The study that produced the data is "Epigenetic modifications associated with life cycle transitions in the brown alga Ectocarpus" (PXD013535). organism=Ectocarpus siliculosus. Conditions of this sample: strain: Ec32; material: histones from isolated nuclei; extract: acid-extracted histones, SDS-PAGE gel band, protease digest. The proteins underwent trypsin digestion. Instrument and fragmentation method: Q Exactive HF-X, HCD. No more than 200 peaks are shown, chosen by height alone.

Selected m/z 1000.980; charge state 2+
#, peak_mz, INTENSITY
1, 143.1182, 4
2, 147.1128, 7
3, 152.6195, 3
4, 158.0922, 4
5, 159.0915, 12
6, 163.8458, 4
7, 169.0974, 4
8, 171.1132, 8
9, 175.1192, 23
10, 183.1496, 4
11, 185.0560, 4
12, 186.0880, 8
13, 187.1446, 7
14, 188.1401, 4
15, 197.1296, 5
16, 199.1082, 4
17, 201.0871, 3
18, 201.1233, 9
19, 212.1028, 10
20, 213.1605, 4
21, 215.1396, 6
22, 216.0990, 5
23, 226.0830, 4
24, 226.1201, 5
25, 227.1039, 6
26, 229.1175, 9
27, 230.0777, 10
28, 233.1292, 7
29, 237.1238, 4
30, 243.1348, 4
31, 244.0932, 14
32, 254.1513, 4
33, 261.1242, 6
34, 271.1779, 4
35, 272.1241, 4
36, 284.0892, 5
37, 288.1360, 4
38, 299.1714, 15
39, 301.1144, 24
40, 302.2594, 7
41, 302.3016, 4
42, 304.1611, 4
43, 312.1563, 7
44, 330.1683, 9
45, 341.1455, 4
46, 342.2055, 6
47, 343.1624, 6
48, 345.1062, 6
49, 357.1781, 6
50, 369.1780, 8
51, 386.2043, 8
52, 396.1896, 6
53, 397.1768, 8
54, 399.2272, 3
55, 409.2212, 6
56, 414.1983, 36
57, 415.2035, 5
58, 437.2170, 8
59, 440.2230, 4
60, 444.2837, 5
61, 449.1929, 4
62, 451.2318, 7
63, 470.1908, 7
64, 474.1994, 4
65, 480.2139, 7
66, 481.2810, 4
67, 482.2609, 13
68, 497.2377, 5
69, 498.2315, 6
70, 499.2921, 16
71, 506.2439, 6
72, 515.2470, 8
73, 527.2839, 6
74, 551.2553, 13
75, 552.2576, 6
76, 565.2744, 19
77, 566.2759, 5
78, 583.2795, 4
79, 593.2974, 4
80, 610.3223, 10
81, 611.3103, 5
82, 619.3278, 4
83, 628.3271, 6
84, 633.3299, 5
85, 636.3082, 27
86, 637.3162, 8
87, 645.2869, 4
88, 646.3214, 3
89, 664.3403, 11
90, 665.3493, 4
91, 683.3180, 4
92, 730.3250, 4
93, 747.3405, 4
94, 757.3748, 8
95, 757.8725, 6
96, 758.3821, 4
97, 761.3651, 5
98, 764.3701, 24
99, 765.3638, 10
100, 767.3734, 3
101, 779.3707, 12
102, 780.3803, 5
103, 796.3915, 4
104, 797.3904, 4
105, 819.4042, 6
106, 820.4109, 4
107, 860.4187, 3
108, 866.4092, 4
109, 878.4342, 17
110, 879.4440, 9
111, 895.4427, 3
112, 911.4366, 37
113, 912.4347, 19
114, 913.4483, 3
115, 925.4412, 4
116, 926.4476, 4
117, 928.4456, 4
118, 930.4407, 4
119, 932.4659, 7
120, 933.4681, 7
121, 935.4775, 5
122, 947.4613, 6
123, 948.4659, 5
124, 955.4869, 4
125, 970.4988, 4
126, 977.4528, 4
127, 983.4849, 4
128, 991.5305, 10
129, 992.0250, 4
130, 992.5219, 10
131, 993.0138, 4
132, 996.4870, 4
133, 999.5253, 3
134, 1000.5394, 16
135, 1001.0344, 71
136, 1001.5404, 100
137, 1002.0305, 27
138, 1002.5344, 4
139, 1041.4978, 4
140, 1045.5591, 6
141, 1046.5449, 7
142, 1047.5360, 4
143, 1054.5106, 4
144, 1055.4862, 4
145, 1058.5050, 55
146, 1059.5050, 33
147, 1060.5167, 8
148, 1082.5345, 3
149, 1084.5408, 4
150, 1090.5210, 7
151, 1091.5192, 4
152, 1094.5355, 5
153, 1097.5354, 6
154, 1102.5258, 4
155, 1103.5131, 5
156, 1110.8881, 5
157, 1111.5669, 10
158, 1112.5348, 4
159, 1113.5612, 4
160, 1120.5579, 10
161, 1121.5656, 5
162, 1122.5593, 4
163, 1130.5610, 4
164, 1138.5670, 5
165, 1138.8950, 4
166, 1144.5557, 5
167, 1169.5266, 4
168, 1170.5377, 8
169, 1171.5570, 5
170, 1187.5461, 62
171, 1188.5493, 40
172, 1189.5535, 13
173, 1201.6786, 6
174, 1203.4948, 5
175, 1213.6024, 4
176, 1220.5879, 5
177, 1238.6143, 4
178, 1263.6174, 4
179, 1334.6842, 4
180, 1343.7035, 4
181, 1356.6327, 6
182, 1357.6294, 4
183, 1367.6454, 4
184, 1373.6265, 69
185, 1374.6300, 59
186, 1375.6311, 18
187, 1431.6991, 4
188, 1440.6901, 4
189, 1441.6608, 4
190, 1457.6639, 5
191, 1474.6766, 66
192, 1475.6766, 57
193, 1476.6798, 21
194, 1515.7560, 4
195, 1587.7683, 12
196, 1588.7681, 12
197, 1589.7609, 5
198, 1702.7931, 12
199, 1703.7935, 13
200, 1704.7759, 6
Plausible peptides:
- LGQDLTWEFFQANFER - 99%
Modified residues: none
Molecular formula: C93H129N23O27
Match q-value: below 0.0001
Source protein: Aminopeptidase (Esi_0366_0009, D7FZE5)
Species: Ectocarpus siliculosus
Stretches of unproven order: L1-G2
Annotated peaks: a2 at 143.12 | y1-17 at 158.09 | imm(W) at 159.09 | b2 at 171.11 | y1 at 175.12 | int GQ at 186.09 | int LT-28 at 187.14 | int LT-18 at 197.13 | int DL-28 at 201.12 | int LT at 215.14 | int QD-28 at 216.10 | int DL at 229.12 | int QD at 244.09 | a3 at 271.18 | int TW at 288.14 | b3 at 299.17 | int GQD at 301.11 | y2 at 304.16 | int DLT-18 at 312.16 | int DLT at 330.17 | int QDL at 357.18 | a4 at 386.20 | b4-18 at 396.19 | b4-17 at 397.18 | b4 at 414.20 | b4+i at 415.20 | y3 at 451.23 | b5 at 527.28 | y4 at 565.27 | y4+i at 566.28 | b6-18 at 610.32 | b6-17 at 611.31 | b6 at 628.33 | y5 at 636.31 | y5+i at 637.32 | y6-17 at 747.34 | y6 at 764.37 | b7-18 at 796.39 | b7-17 at 797.39 | y7 at 911.44 | y7+i at 912.43 | b8-18 at 925.44 | b8-18+i at 926.45 | y8 at 1058.51 | y8+i at 1059.51 | y8+2i at 1060.52 | b9 at 1090.52 | b9+i at 1091.52 | y9-18 at 1169.53 | y9 at 1187.55 | y9+i at 1188.55 | y9+2i at 1189.55 | y10 at 1373.63 | y10+i at 1374.63 | y10+2i at 1375.63 | y11-17 at 1457.66 | y11 at 1474.68 | y11+i at 1475.68 | y11+2i at 1476.68 | y12 at 1587.77 | y12+i at 1588.77 | y12+2i at 1589.76 | y13 at 1702.79 | y13+i at 1703.79